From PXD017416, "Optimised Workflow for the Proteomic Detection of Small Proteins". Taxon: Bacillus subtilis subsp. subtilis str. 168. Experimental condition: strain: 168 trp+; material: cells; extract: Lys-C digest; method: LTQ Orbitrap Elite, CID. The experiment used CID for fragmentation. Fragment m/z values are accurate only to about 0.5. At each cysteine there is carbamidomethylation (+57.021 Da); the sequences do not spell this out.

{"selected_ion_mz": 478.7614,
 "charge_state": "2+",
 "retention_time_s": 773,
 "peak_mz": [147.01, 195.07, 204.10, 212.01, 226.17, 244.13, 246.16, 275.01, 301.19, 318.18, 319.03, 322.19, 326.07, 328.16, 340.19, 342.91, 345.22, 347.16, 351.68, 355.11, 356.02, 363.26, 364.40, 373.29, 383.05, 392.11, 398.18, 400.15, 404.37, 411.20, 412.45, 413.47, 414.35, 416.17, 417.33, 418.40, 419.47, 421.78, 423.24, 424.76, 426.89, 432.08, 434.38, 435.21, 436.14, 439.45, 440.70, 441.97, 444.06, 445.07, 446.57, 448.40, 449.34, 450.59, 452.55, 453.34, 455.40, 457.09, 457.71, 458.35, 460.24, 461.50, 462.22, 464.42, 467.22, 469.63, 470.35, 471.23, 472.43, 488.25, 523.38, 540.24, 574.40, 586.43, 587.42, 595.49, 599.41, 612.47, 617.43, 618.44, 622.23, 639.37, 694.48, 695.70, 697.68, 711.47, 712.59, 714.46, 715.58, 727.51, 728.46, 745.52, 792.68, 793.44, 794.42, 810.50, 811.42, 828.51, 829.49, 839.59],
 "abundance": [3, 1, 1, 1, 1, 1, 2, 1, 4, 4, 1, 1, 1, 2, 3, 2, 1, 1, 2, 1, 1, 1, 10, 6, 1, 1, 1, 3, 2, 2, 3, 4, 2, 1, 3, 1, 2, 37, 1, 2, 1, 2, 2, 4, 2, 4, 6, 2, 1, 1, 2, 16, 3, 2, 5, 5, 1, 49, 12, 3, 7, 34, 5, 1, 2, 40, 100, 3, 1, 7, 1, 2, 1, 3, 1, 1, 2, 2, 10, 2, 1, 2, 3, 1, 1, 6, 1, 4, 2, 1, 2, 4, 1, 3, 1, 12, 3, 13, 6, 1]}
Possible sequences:
1. NPQEAVK[Carbamyl]K [90%]
Formula: C40H69N13O14; Monoisotopic mass: 955.5087 Da; Mass error: -0.5 ppm; Share of listed intensity explained: 29%; Cleavages seen: 7 of 7; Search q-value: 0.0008; Protein match: Ribose import ATP-binding protein RbsA (rbsA, P36947); Residues: 319-326; Neutral mass: 955.508 Da
Assignments:
147.01  y1
318.18  y2
417.33  y3
488.25  y4
617.43  y5
745.52  y6
373.29  y6 2+
421.78  y7 2+
340.19  b3
810.50  b7
301.19  y2-NH3
364.40  y6-H2O 2+
793.44  b7-NH3
469.63  precursor-H2O 2+
418.40  y3 13C
618.44  y5 13C
794.42  b7-NH3 13C
811.42  b7 13C